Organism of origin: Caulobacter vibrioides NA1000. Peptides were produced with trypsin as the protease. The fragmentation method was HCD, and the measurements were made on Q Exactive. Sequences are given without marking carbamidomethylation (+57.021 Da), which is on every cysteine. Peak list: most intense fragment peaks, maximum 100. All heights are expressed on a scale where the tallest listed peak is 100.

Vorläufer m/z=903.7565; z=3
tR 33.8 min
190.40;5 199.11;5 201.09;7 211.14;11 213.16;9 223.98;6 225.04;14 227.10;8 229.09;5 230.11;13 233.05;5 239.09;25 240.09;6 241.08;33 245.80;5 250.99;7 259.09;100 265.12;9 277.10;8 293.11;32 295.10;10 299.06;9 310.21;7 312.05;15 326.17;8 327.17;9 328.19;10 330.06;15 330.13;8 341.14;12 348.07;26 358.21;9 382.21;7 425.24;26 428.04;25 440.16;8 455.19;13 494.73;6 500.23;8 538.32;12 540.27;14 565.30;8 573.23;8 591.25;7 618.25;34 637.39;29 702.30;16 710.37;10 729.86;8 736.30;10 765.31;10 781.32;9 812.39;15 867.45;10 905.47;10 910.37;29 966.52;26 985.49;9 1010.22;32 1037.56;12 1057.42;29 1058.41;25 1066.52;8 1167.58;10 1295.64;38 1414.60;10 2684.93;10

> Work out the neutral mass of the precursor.
Applying (m/z − 1.00728) × 3 yields 2708.248 Da.

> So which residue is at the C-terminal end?
That is glutamate (E).

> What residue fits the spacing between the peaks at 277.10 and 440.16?
The two peaks differ by 163.06; this matches tyrosine (Y), residue mass 163.06.

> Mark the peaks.
277.10 is y2 | 440.16 is y3 | 1057.42 is y8 | 1414.60 is y11 | 213.16 is b2 | 328.19 is b3 | 425.24 is b4 | 538.32 is b5 | 637.39 is b6 | 867.45 is b8 | 966.52 is b9 | 1037.56 is b10 | 1295.64 is b12 | 259.09 is y2-H2O | 310.21 is internal PLV | 326.17 is internal DPL | 330.13 is internal VDD | 341.14 is internal PEN | 358.21 is internal PLF | 455.19 is internal PENN | 540.27 is internal PLVDD | 618.25 is internal PENNY | 781.32 is internal PENNYY

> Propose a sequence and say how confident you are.
IVDPLVDDVAEEPLFPENNYYEE (99%)

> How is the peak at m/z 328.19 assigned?
m/z 328.19 is identified as b3, representing the first 3 residues (IVD), charge 1+.

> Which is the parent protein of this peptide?
Cell division protein FtsZ (ftsZ, B8H080), residues 420 to 442.